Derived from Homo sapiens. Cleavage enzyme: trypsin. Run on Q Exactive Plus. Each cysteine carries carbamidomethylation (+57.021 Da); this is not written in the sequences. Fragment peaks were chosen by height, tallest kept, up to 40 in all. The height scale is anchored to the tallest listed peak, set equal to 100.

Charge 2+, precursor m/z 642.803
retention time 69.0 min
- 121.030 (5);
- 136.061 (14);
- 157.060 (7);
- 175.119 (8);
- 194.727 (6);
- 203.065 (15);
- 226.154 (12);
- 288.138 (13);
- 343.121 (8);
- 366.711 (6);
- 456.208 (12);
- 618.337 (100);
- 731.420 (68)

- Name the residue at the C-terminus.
  Arginine [R].

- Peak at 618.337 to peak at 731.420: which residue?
  The two peaks differ by 113.083; this matches leucine or isoleucine (L/I), residue mass 113.084.

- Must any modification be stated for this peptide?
  Yes; phosphorylation on S4.

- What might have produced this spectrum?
  SDAS[+79.9663]LLGSLWR
Confidence: 95%

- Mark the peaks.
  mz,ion
175.119,y1
618.337,y5
731.420,y6
203.065,b2
343.121,b4-H3PO4
456.208,b5-H3PO4